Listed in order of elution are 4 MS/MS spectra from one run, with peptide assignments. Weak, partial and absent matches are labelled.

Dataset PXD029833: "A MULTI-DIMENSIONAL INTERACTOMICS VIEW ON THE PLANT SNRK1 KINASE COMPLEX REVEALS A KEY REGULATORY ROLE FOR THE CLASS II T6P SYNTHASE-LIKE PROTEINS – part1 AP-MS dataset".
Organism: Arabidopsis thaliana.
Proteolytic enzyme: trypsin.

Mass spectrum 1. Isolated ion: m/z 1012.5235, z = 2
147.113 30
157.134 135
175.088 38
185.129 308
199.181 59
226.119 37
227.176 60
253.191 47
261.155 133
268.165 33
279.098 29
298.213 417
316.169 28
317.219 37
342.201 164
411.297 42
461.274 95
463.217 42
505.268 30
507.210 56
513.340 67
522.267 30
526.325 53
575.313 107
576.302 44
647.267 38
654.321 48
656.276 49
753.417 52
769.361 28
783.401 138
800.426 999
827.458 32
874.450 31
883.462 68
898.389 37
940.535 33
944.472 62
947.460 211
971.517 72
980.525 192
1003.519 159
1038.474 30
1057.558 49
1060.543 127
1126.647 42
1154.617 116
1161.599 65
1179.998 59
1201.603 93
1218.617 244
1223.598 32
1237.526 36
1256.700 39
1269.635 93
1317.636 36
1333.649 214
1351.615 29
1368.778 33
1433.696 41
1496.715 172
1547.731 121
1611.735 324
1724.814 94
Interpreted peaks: 147.113 y1 +K | 317.219 y3 +AV | 513.340 y5 +PV | 827.458 y8 +ANE | 940.535 y9 +L | 1126.647 y11 +SV | 1368.778 y13 +LE | 753.417 y14²⁺ +H | 656.276 b5 | 769.361 b6 +L | 898.389 b7 +E | 980.525 precursor-CH4SO²⁺ | 1003.519 precursor-H2O²⁺
Leading candidate: EM(ox)LEHLESVLANEPVAVK
Estimated confidence: fairly confident
Error: +1.4 ppm
Backbone bonds with an ion: 9 of 17
Measured neutral mass: 2023.032 Da
Order not shown by the fragments: E1-E4, S8-V9, A11-E13, P14-V15, A16-V17

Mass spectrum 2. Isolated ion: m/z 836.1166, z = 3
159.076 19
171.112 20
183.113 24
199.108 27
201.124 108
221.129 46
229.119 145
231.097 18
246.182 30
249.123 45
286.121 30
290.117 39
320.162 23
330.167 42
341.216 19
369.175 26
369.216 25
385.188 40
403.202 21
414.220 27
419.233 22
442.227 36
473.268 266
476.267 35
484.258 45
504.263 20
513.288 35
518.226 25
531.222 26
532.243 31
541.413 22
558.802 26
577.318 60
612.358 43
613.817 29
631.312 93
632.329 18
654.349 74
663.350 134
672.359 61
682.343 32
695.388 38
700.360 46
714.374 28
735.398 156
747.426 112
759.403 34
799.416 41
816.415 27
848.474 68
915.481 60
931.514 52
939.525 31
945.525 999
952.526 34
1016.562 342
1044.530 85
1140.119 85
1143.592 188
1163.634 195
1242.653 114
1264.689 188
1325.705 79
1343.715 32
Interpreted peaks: 246.182 y2 +VK | 476.267 y4 +TE | 577.318 y5 +T | 747.426 y7 +GL | 848.474 y8 +T | 945.525 y9 +P | 473.268 y9²⁺ | 1016.562 y10 +A | 1163.634 y11 +F | 1264.689 y12 +T | 229.119 b2 +VE | 330.167 b3 +T | 518.226 b5 +GM | 631.312 b6 +I | 759.403 b7 +K | 1044.530 b10 +PGM | 1143.592 b11 +V | 1242.653 b12 +V | 1343.715 b13 +T | 672.359 b13²⁺ | 369.175 b4-H2O | 1325.705 b13-H2O | 663.350 b13-H2O²⁺ | 201.124 a2 | 159.076 internal TG | 171.112 internal GL | 199.108 internal PT | 221.129 internal TF-CO | 231.097 internal ET | 249.123 internal TF | 286.121 internal PGM | 290.117 internal TGM | 320.162 internal TFA | 369.216 internal PTGL | 385.188 internal PGMV | 403.202 internal TGMI | 414.220 internal KPGM | 484.258 internal PGMVV
Leading candidate: VETGMIKPGMVVTFAPTGLTTEVK
Estimated confidence: confident
Error: +2.3 ppm
Backbone bonds with an ion: 16 of 23
Measured neutral mass: 2505.328 Da
Order not shown by the fragments: V1-E2, G4-M5, P8-M10, G18-L19, T21-E22, V23-K24

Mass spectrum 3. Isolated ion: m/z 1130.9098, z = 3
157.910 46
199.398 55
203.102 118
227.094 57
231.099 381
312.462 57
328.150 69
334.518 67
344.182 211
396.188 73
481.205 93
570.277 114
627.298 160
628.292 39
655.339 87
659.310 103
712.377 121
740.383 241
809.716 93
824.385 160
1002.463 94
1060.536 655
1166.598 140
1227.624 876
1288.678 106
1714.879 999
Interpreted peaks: 1060.536 y9 | 1288.678 y11 +LD | 1714.879 y15 | 1227.624 y22²⁺ | 231.099 b2 +TE | 344.182 b3 +I | 824.385 b7 | 203.102 a2 | 328.150 internal PTE | 570.277 internal PTEIE | 627.298 internal PTEIEG
Leading candidate: TEIFGFEIPTEIEGIPSEILDPVNSWSDKK
Estimated confidence: tentative
Measured neutral mass: 3389.708 Da

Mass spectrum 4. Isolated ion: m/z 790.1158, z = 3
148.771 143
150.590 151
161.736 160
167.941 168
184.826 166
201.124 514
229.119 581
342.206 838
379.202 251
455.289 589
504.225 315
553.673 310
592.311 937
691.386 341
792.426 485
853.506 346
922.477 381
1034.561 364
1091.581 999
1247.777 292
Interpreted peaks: 379.202 y3 +MTK | 592.311 y6 +GGV | 691.386 y7 +V | 792.426 y8 +T | 1034.561 y10 +IE | 1091.581 y11 +G | 229.119 b2 +DI | 342.206 b3 +L | 455.289 b4 +L | 853.506 b8 | 201.124 a2
Leading candidate: DILLLDVAPLTLGIETVGGVMTK
Estimated confidence: fairly confident
Error: -3.3 ppm
Backbone bonds with an ion: 10 of 22
Measured neutral mass: 2367.326 Da
Order not shown by the fragments: D1-I2, L5-A8, P9-L12, I14-E15, G18-V20, M21-K23